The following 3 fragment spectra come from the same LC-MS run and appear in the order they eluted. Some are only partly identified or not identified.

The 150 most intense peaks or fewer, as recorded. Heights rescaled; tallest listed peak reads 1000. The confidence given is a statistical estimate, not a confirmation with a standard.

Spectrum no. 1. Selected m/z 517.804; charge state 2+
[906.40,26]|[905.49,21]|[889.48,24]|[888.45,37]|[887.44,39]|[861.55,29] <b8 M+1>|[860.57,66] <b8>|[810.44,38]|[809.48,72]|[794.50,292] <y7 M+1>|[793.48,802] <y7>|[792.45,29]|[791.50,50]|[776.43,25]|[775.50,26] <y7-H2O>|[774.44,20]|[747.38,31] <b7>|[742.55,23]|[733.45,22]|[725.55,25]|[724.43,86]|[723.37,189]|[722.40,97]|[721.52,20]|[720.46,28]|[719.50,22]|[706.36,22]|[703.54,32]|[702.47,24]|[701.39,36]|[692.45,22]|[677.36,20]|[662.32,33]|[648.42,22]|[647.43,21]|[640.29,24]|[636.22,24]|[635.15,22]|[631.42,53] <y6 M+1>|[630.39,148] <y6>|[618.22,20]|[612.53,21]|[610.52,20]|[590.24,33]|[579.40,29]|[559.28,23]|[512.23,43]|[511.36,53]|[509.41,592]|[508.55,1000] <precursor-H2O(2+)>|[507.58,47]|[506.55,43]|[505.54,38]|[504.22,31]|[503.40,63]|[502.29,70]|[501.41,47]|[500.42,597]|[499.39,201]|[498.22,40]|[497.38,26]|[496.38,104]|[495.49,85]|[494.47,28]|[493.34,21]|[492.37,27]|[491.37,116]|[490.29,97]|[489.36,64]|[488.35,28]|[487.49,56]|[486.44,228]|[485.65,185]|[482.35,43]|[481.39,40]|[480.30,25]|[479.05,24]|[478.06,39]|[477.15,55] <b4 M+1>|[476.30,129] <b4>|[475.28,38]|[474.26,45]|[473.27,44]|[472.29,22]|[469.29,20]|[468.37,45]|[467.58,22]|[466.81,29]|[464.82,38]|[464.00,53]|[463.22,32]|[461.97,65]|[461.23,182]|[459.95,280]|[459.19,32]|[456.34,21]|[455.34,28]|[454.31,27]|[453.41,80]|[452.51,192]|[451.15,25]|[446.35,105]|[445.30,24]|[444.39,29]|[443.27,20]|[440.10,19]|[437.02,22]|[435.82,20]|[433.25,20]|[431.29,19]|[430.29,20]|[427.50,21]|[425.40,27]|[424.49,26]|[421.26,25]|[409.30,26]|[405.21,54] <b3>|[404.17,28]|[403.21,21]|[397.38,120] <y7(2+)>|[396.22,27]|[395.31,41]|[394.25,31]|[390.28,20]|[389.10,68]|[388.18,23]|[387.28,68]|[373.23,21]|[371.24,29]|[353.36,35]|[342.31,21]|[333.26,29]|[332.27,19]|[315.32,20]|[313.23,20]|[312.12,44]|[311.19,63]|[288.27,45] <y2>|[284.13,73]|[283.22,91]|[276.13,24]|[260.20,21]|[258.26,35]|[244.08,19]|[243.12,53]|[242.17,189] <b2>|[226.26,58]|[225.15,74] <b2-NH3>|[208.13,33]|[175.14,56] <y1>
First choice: QIYAVATLR - 0.90
Elemental formula: C47H79N13O13

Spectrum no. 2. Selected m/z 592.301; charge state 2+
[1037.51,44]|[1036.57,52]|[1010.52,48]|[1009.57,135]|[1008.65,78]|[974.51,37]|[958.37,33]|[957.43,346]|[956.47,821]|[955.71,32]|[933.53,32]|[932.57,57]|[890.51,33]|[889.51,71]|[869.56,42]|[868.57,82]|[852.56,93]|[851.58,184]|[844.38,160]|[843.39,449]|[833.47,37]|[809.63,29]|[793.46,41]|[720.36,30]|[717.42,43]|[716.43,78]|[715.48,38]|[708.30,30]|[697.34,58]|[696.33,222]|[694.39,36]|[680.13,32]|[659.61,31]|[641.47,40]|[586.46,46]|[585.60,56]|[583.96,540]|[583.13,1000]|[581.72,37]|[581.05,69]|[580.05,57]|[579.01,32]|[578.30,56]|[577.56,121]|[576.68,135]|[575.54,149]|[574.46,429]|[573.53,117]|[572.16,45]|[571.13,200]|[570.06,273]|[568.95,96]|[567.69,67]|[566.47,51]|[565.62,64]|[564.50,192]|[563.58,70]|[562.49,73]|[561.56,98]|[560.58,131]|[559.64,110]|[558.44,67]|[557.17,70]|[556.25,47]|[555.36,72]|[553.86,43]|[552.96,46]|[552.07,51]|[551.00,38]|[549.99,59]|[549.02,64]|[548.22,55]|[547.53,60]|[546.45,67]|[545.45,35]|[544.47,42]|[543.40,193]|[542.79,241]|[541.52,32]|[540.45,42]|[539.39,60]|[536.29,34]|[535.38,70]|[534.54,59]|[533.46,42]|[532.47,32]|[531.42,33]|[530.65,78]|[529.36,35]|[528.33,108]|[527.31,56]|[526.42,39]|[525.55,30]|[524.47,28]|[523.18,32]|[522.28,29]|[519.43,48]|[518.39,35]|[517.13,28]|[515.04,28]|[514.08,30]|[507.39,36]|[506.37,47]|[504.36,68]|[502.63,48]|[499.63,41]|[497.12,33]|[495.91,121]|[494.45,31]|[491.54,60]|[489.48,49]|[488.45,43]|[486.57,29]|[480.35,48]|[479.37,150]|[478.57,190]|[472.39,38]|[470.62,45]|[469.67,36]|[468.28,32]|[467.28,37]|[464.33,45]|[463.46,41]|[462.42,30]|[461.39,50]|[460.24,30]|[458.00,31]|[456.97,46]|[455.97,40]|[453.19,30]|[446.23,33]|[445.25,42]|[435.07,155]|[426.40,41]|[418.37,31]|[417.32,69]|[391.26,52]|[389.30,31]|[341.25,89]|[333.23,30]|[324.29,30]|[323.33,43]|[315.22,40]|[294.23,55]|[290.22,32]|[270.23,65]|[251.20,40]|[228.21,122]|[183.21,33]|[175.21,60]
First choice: unassigned

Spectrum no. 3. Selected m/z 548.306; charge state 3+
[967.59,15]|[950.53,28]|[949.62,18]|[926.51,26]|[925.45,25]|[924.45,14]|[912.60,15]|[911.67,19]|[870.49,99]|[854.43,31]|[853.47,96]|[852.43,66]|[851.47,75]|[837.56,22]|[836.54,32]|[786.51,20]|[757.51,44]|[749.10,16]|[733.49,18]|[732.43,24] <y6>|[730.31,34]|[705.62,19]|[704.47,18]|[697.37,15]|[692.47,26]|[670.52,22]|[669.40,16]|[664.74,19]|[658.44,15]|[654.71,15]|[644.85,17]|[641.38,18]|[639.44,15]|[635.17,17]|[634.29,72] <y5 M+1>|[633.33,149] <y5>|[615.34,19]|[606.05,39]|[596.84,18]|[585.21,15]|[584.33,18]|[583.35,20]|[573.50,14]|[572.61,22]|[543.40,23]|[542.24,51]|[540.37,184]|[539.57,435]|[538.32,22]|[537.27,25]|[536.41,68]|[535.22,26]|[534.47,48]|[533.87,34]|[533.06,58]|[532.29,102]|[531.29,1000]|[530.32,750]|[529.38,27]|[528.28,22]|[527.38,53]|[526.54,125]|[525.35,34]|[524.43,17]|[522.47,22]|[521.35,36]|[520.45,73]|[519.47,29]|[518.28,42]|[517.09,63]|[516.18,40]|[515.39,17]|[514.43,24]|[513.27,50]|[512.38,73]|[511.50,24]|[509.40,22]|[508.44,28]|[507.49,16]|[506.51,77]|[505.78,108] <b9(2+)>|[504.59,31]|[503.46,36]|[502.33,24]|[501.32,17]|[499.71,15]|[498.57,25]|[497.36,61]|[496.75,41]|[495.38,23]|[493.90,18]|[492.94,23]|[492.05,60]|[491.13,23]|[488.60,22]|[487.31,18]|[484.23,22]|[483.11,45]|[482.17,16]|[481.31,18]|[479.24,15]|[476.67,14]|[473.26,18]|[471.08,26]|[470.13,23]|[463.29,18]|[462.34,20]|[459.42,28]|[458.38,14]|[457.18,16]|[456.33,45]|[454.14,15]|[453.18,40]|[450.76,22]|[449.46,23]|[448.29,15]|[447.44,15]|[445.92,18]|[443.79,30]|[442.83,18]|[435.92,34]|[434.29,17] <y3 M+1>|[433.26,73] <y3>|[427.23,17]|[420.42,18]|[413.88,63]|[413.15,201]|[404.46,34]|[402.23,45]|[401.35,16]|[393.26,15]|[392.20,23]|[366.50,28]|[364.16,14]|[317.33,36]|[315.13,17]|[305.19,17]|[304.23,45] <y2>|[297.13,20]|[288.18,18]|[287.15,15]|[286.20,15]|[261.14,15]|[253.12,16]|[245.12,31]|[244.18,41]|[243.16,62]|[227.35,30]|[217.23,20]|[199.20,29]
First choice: EKLQILDAVSLEER - 0.85
Elemental formula: C71H123N19O25

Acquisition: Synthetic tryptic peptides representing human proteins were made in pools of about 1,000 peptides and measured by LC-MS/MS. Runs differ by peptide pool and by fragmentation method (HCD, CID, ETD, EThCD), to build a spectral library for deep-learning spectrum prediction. Experimental condition: run type: standard; material: synthetic tryptic peptide pool. Fragmentation: CID; instrument: Orbitrap Fusion ETD. Fragment m/z values are accurate only to about 0.5. No biological sample was used; the peptides were synthesised.